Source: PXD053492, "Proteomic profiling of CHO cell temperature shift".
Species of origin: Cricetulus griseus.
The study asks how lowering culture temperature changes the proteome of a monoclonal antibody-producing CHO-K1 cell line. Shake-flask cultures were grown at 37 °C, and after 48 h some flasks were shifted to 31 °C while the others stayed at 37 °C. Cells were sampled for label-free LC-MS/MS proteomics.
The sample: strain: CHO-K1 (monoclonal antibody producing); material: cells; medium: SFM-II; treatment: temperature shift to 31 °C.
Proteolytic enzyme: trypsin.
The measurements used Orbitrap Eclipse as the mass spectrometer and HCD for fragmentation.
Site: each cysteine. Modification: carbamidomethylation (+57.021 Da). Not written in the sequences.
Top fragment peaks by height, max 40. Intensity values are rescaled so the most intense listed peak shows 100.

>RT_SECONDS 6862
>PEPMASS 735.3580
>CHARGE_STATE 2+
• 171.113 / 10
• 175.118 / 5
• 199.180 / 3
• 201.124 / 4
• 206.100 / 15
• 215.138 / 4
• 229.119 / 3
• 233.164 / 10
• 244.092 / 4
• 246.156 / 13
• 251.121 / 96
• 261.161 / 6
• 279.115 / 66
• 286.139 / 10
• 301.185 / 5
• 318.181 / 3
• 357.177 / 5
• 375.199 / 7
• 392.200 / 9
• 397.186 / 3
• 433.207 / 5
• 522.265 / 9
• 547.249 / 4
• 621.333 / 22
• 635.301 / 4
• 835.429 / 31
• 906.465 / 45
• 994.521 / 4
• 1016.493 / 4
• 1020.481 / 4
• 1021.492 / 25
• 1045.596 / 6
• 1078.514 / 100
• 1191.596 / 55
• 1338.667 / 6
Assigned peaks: [(1078.514, "y10"), (251.121, "a2"), (279.115, "b2"), (1191.596, "y11"), (906.465, "y8"), (835.429, "y7"), (1021.492, "y9"), (621.333, "y5"), (246.156, "y2"), (171.113, "int(LG)"), (286.139, "int(LGD)"), (233.164, "int(FL-CO)"), (522.265, "y4"), (392.200, "b3"), (375.199, "y3"), (1338.667, "y12"), (261.161, "int(FL)"), (175.118, "y1"), (433.207, "int(FLGD)"), (357.177, "int(LGDA)"), (244.092, "int(GDA)"), (318.181, "int(FLG)")]
Top hit: MFLGDAVDVFEAR
Estimated confidence: secure
Alternative assignments: -
Modifications: none
Elemental formula: C66H100N16O20S
Error: -0.4 ppm
Bond coverage: 11 of 12
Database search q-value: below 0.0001
Neutral mass: 1468.701 Da